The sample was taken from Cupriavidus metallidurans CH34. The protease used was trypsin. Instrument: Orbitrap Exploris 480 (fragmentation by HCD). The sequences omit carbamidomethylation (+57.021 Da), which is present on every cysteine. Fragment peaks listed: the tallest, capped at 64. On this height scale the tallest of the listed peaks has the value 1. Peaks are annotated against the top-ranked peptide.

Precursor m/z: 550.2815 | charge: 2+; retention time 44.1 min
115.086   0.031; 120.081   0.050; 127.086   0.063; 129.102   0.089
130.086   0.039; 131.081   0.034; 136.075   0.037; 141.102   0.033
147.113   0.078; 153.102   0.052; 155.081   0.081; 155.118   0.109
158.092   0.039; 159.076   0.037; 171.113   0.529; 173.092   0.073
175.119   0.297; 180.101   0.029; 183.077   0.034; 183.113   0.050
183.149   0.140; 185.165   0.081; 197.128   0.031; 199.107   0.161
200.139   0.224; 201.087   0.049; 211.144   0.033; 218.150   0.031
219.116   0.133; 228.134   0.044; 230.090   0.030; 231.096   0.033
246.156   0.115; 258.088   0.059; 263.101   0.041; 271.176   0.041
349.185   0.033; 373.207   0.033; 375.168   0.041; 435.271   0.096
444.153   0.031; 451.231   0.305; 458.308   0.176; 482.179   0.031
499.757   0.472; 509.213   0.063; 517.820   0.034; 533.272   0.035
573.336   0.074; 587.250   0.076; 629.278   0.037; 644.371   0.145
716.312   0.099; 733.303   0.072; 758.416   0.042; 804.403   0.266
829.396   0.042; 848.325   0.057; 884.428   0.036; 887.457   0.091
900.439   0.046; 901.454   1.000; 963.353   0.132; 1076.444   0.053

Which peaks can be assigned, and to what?
y1 +R = 175.119; y4 +ALV = 458.308; y5 +D = 573.336; y6 +A = 644.371; y7 +C = 804.403; y8 +P = 901.454; y8^2 = 451.231; y9^2 +P = 499.757; b2 +TP = 199.107; y1-NH3 = 158.092; y8-NH3 = 884.428; b5-H2O = 509.213; a2 = 171.113; int. PC = 258.088; int. PCAD = 444.153

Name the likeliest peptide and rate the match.
TPPCADALVR [secure]
Probable co-eluting peptide: NIM(ox)VPIDDSHCSSR (3+, m/z 549.58): b2 = 228.134; y3 = 349.185; b3 = 375.168; y6 = 733.303; y7 = 848.325; y8 = 963.353; y9 = 1076.444